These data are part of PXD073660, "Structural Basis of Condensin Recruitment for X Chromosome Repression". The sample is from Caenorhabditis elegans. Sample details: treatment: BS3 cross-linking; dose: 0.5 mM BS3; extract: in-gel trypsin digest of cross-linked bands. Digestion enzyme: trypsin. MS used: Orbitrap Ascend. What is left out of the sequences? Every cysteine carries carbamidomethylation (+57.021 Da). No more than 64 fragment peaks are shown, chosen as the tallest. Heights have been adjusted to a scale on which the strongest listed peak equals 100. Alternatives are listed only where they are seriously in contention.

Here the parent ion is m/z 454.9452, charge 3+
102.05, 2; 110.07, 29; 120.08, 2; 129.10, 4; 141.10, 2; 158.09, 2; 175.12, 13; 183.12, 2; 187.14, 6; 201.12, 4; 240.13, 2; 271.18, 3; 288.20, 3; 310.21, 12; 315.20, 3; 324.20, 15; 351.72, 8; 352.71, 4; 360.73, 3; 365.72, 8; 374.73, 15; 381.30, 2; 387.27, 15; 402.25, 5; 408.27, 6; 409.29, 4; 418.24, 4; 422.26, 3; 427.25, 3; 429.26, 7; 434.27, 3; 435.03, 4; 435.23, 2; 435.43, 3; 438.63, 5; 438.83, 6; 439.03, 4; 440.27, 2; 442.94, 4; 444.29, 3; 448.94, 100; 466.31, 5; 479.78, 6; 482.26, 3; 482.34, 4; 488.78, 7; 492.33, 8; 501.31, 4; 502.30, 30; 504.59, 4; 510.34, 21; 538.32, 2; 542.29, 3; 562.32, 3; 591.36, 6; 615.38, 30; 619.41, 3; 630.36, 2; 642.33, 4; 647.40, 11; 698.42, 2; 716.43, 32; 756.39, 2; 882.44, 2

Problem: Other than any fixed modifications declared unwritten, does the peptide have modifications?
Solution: Yes. Modification list: an acetaldehyde adduct on the N-terminus.

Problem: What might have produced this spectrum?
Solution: (+26.02)-RLITHTLDVIR, probability 0.85

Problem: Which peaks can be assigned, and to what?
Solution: 175.12 (y1), 288.20 (y2), 387.27 (y3), 502.30 (y4), 615.38 (y5), 716.43 (y6), 427.25 (y7^2), 183.12 (b1), 409.29 (b3), 510.34 (b4), 647.40 (b5), 324.20 (b5^2), 374.73 (b6^2), 488.78 (b8^2), 538.32 (b9^2), 158.09 (y1-NH3), 271.18 (y2-NH3), 698.42 (y6-H2O), 418.24 (y7-H2O^2), 492.33 (b4-H2O), 315.20 (b5-H2O^2), 365.72 (b6-H2O^2), 422.26 (b7-H2O^2), 479.78 (b8-H2O^2), 381.30 (a3), 482.34 (a4), 619.41 (a5), 448.94 (precursor-H2O^3), 110.07 (immonium H)

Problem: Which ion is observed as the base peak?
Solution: m/z 448.94 is assigned as precursor-H2O^3, that is, the whole peptide after loss of water.

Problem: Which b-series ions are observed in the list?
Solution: b1, b3, b4, b5, b6, b8 and b9.